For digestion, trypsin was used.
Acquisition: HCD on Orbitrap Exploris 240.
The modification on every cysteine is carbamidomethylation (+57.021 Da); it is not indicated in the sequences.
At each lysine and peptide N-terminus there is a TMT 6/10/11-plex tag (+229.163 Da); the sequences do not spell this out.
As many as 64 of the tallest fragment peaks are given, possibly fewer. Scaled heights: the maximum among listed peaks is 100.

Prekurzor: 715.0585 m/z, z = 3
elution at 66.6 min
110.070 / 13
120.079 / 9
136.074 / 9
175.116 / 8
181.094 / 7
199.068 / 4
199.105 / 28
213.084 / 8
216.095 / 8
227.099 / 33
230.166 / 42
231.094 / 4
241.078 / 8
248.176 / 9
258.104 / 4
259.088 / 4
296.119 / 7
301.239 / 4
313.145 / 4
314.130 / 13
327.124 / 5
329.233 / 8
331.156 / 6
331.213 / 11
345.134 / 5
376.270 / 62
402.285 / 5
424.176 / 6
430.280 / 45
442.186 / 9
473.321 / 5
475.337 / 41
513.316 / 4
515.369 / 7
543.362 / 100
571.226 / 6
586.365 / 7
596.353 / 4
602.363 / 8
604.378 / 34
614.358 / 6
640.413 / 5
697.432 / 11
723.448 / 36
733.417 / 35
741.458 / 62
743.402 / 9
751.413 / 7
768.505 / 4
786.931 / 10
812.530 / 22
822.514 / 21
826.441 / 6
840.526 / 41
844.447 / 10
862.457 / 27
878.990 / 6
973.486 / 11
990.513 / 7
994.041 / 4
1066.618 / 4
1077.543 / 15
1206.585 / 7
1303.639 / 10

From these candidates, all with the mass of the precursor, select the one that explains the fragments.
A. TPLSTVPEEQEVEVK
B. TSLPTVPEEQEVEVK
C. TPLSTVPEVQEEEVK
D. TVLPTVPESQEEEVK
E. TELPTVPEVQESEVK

TVLPTVPESQEEEVK, option D. In terms of matched b and y ions, the counts are 4 for A, 4 for B, 7 for C, 16 for D and 4 for E.

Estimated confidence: almost certain, 99%
Ions assigned: b(3) 543.362; y(1) 376.270; b(5) 741.458; b(2) 430.280; intact tag 230.166; b(6) 840.526; y(2) 475.337; b(5)-H2O 723.448; y(4) 733.417; y(3) 604.378; internal-PE 227.099; internal-PT 199.105; y(5) 862.457; a(6) 812.530; b(6)-H2O 822.514; y(7) 1077.543; internal-PES 314.130; b(1) 331.213; y(6)-NH3 973.486; y(5)-H2O 844.447; y(9) 1303.639; internal-PESQ 442.186; internal-EE-H2O 241.078; internal-SQ 216.095; a(3) 515.369; internal-PT-H2O 181.094; internal-PES-H2O 296.119; y(3)-H2O 586.365; y(6) 990.513; y(8) 1206.585; internal-PESQE 571.226; b(4) 640.413; a(2) 402.285; internal-ESQ 345.134; internal-ESQ-H2O 327.124; internal-EE 259.088; b(8) 1066.618; internal-QE 258.104; internal-EE-CO 231.094